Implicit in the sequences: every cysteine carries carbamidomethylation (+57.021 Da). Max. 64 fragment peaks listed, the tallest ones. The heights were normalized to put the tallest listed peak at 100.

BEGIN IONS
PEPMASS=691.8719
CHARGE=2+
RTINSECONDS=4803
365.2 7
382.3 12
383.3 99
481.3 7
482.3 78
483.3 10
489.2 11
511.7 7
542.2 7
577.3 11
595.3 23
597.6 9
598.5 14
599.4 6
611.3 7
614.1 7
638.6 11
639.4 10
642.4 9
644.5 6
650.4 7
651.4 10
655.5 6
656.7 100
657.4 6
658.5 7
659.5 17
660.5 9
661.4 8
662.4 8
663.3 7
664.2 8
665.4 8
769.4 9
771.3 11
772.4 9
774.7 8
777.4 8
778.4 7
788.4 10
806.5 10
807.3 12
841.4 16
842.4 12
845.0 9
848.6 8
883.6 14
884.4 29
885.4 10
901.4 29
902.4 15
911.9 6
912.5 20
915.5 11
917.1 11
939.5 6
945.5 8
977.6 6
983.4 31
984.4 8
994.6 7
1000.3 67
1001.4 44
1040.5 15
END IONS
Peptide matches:
1. DNIQAM[+15.9949]VIVPTR[+10.0083] [99%]
Elemental formula: C52[13C]6H101N13[15N]4O19S; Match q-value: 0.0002; From protein: Probable ATP-dependent RNA helicase DDX6 (DDX6, P26196); Species: Homo sapiens; Measured neutral mass: 1381.729 Da; Order taken from the database: D1-I3, M6-V7, P10-R12
Labelled peaks: y3-H2O = 365.2, y3 = 383.3, y4 = 482.3, y4+i = 483.3, b5 = 542.2, y5-H2O or y10(2+) = 577.3, y5 = 595.3, b7-NH3 = 771.3, b7 = 788.4, y7 = 841.4, b8-NH3 = 884.4, b8-NH3+i = 885.4, b8 = 901.4, b8+i = 902.4, y8 = 912.5, b9-NH3 = 983.4, b9-NH3+i = 984.4, b9 = 1000.3, b9+i = 1001.4, y9 = 1040.5

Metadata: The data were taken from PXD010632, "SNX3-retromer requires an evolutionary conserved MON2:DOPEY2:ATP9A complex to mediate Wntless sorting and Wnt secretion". This sample is of Homo sapiens origin. Recorded for this sample: strain: RPE-1; material: cell lysate; extract: GFP nanotrap immunoprecipitation; silac channels: GFP (light), GFP-SNX3 (medium), GFP-SNX12 (heavy). Peptides were produced with trypsin as the protease. Mass spectrometer: LTQ Orbitrap Velos. Fragmentation method: CID. The fragment scans are low resolution (about ±0.5 m/z).